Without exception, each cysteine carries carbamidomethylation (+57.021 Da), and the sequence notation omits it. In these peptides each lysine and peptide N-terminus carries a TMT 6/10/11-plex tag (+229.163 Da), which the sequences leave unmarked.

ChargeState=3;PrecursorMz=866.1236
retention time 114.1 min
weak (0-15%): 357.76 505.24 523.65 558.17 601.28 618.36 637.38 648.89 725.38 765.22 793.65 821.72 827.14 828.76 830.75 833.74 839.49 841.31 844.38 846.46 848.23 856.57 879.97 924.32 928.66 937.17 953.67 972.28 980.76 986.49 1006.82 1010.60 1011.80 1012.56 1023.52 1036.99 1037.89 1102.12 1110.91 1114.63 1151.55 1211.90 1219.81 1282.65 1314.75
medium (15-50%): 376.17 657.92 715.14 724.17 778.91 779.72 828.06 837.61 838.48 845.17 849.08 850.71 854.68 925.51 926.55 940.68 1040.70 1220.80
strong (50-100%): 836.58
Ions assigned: 376.17 is y1 +K, 637.38 is y3 +NF, 838.48 is y5 +NS, 925.51 is y6 +S, 1282.65 is y9 +NQD, 986.49 is b6, 1114.63 is b7 +Q, 601.28 is b8^2+ +S, 1314.75 is b9 +L, 657.92 is b9^2+, 715.14 is b10^2+ +N, 778.91 is b11^2+ +Q, 836.58 is b12^2+ +D, 879.97 is b13^2+ +S, 937.17 is b14^2+ +N, 980.76 is b15^2+ +S, 1037.89 is b16^2+ +N, 1110.91 is b17^2+ +F, 505.24 is y2-H2O, 1023.52 is y7-NH3, 1151.55 is y8-NH3, 648.89 is b9-H2O^2+, 1102.12 is b17-H2O^2+, 1040.70 is y7 or y16-H2O^2+, 839.49 is y5 13C, 926.55 is y6 13C
Proposed sequence: IRNELMQSLNQDSNSNFK
Assignment confidence: 99%
Molecular formula: C104[13C]8H184N30[15N]2O36S
Precursor mass error: +0.3 ppm
Backbone bonds with an ion: 12 of 17
Source protein: Thyroid receptor-interacting protein 11 (TRIP11, Q15643)
Protein's organism: Homo sapiens
Measured neutral mass: 2595.349 Da

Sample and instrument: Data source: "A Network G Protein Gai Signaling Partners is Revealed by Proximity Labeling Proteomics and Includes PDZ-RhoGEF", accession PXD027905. The specimen is from Homo sapiens. The protease here was trypsin. Tandem mass spectra were obtained on Orbitrap Fusion by means of CID fragmentation. Fragment masses are of low resolution, good to about 0.5 m/z.